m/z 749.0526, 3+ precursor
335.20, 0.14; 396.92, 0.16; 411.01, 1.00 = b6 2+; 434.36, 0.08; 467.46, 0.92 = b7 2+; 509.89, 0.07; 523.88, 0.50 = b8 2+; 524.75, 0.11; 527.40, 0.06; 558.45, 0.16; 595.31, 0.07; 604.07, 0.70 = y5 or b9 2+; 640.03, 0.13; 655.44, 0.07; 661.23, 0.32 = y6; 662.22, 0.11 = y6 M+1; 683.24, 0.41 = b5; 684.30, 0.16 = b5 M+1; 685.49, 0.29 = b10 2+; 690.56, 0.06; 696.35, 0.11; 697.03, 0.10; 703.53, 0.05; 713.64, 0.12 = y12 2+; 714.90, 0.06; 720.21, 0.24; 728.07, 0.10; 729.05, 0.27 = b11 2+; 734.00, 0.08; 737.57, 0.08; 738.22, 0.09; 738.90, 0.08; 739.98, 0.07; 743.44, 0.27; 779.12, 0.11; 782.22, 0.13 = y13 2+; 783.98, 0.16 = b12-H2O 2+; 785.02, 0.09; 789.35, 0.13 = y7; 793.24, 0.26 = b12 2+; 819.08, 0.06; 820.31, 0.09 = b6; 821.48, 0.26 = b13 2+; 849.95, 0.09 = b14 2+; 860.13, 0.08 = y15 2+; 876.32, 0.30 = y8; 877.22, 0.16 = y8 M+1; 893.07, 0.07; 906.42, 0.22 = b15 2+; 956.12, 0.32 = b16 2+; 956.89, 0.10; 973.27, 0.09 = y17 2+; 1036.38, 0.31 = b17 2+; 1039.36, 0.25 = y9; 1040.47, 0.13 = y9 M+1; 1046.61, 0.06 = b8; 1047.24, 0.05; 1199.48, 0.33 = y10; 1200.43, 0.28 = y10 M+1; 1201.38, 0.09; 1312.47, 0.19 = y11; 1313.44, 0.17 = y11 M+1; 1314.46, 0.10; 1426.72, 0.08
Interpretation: (tmt)-APEGVHLIC(cam)YSQGGLVC(cam)R
Probability: 99%
Close rivals: none found
Calculated mass: 2244.1346 Da
Precursor error: +0.6 ppm
Intensity explained: 74%
Organism: Mus musculus
Neutral mass: 2244.136 Da

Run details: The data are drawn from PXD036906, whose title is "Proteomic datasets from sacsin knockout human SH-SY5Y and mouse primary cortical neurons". organism=Mus musculus. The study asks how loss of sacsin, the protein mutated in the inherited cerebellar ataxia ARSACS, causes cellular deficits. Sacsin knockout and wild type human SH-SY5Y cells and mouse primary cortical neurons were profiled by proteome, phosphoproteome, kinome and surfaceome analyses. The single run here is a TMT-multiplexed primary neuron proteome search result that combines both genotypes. Cleaved with trypsin. Ions fragmented via CID. Low-resolution MS/MS; allow 0.5 m/z on fragment masses.